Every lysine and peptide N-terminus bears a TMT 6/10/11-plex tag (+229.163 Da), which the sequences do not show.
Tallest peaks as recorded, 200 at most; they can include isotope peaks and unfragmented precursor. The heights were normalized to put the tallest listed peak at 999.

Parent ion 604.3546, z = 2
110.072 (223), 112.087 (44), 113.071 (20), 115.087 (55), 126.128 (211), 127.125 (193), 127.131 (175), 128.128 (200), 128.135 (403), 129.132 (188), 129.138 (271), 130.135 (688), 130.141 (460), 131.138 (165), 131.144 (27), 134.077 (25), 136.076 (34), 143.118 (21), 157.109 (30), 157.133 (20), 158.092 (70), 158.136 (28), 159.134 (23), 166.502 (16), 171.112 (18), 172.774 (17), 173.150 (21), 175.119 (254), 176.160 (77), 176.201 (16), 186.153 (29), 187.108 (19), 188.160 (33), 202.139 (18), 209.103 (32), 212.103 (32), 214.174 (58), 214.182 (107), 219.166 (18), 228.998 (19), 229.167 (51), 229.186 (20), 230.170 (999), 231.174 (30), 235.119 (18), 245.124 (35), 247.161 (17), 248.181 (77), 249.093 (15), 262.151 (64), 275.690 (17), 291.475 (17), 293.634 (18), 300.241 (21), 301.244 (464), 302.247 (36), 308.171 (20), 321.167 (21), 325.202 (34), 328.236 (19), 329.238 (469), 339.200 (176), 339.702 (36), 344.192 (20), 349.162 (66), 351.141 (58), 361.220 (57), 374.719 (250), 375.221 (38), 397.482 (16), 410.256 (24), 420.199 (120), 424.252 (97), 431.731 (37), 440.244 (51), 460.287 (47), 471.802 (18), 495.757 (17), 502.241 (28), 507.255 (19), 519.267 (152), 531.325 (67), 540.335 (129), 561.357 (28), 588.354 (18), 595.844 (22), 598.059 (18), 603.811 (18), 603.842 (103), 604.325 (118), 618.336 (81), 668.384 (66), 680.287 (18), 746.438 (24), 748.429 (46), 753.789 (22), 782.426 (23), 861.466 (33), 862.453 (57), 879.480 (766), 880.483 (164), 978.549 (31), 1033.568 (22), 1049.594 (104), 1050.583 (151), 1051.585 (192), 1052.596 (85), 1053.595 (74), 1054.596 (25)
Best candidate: VPNHAVVSR - 0.99
Mods: only the fixed ones
Formula: C50[13C]4H91N16[15N]O14
Theoretical neutral mass: 1206.7036 Da
Error: -7.4 ppm
Precursor neutral mass: 1206.695 Da
Residues the ladder does not order: none
Annotated peaks:
imm. H 110.072
imm. R-NH3 112.087
tag reporter 126.128
tag reporter 127.125
tag reporter 127.131
tag reporter 128.128
tag reporter 128.135
tag reporter 129.132
tag reporter 129.138
tag reporter 130.135
tag reporter 130.141
tag reporter 131.138
tag reporter 131.144
int(AV-CO) 143.118
y1-H2O 157.109
y1-NH3 158.092
int(AV) 171.112
y1 175.119
int(VS) 187.108
int(HA) 209.103
int(PN) 212.103
intact tag 230.170
intact tag isotope 231.174
y2-NH3 245.124
y2 262.151
a1 301.244
a1 isotope 302.247
int(HAV) 308.171
b1 329.238
b4^2 339.200
b4^2 isotope 339.702
y3-NH3 344.192
int(PNH) 349.162
y3 361.220
b5^2 374.719
b5^2 isotope 375.221
int(PNHA) 420.199
b6^2 424.252
y8-NH3^2 431.731
y8^2 440.244
y4 460.287
int(PNHAV) 519.267
y5 531.325
b3 540.335
precursor-NH3^2 595.844
int(PNHAVV) 618.336
y6 668.384
b5 748.429
y7 782.426
y8-H2O 861.466
y8-NH3 862.453
y8 879.480
y8 isotope 880.483

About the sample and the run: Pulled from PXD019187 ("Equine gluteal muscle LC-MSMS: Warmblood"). Species of origin: Equus caballus. The sample: strain: Warmblood; material: gluteus medius muscle; mixed groups: myofibrillar myopathy and control horses in one TMT10 set; extract: RIPA buffer protein extract, tryptic peptides. The enzyme used for digestion was trypsin. Data acquired on Q Exactive HF.